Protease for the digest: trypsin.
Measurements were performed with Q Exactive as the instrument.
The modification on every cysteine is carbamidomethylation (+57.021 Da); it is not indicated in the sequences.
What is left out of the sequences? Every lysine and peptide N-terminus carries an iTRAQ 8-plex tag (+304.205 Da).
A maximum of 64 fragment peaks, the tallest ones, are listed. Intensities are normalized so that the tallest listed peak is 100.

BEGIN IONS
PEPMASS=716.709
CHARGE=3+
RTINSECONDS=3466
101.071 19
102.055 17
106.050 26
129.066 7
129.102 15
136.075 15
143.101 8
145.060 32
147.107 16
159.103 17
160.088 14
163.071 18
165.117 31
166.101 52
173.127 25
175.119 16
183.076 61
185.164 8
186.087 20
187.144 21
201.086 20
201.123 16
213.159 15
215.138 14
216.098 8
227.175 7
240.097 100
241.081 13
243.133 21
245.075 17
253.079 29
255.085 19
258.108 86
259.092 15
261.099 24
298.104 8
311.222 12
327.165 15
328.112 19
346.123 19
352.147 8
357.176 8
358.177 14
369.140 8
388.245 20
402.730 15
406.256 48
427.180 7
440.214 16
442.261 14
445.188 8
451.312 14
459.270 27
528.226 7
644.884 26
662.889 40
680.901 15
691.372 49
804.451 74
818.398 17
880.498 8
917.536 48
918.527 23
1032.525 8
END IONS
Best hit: TPMGLLLEALGQEQEAGS [90%]
Modified residues: only the fixed ones | Calculated monoisotopic mass: 2147.1087 Da | Order not shown by the fragments: P2-G4, L7-A16
What each peak is: 106.050 = y1+; 163.071 = y2+; 406.256 = b1+; 691.372 = b4+; 804.451 = b5+; 917.536 = b6+; 145.060 = y2-H2O+; 216.098 = y3-H2O+; 240.097 = int EAG-H2O; 258.108 = int EAG; 101.071 = imm Q; 102.055 = imm E